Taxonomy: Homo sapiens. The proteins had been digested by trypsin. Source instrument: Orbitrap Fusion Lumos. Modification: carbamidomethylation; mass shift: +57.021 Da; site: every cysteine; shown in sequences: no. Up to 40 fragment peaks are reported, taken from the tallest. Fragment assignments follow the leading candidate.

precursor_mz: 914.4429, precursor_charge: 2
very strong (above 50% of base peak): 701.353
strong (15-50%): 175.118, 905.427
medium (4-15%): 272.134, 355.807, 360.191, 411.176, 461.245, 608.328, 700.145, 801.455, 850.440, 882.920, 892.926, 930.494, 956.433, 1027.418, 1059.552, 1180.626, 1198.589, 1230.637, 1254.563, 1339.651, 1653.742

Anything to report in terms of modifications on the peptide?
Yes (cyclisation to pyroglutamate on the N-terminus).

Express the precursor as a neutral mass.
Neutral mass = 2 × (m/z − 1.00728) = 1826.871 Da.

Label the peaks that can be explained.
175.118 y1
360.191 y3
461.245 y4
801.455 y7
930.494 y8
1059.552 y9
608.328 y10^2
701.353 y12^2
1027.418 b9
1254.563 b11
1653.742 b15
272.134 y2-NH3
1198.589 y10-NH3
905.427 precursor-H2O^2

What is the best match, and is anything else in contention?
[-17.0265]-QISDGEREELNLTANR
Certainty: 99%

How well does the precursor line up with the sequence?
Theoretical m/z 914.4452; mass error -2.5 ppm.

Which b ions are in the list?
b9, b11 and b15.